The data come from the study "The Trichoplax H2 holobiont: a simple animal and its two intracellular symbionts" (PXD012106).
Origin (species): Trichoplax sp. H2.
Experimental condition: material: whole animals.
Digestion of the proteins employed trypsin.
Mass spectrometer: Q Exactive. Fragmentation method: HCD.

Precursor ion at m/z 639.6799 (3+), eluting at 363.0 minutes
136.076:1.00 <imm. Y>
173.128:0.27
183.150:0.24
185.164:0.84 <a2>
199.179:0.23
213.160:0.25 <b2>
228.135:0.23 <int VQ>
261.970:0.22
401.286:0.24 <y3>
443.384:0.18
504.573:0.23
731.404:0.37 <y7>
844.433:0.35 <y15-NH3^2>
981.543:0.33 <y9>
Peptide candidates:
1) IVQEFGYVHLSAGDLLR: 90%
Share of listed intensity explained: 72% | Backbone bonds with an ion: 4 of 16 | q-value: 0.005